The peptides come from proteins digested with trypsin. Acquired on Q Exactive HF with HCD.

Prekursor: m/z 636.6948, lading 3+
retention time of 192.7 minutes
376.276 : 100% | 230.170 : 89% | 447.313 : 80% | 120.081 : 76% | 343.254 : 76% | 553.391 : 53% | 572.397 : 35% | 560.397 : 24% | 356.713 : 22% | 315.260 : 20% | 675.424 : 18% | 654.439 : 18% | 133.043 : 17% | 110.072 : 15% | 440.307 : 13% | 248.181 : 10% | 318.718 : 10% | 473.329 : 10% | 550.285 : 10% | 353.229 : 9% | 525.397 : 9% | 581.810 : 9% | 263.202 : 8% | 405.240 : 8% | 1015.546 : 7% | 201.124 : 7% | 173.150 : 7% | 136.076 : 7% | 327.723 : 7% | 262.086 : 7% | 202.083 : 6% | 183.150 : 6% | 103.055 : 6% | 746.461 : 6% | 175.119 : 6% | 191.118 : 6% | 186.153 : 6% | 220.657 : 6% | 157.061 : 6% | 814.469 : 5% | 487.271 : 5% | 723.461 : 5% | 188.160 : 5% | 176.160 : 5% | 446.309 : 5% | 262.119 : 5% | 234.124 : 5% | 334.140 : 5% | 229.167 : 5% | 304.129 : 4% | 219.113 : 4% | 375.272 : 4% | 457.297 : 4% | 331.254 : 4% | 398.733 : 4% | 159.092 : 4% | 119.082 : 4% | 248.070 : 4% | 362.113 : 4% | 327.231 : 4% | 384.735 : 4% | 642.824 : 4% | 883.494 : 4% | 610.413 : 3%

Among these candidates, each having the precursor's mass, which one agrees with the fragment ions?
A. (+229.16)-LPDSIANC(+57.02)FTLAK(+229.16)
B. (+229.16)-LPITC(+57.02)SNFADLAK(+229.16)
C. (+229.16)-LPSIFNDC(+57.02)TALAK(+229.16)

Answer: B
The counts of b and y ions that match are 5 for A, 11 for B and 5 for C.

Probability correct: 99%
Fragment annotation: {"y1+": 376.276, "y2+": 447.313, "y3+": 560.397, "y4+": 675.424, "y5+": 746.461, "b1+": 343.254, "b2+": 440.307, "b3+": 553.391, "b4+": 654.439, "b5+": 814.469, "b7+": 1015.546, "b6-H2O+": 883.494, "a1+": 315.260, "a3+": 525.397, "internal FA-CO": 191.118, "internal SN": 202.083, "internal FA": 219.113, "internal NF-CO": 234.124, "internal C(+57.02)S": 248.070, "internal TC(+57.02)": 262.086, "internal NF": 262.119, "internal FAD": 334.140, "internal C(+57.02)SN": 362.113, "immonium F": 120.081, "immonium C(cam)": 133.043, "cleaved tag": 230.170}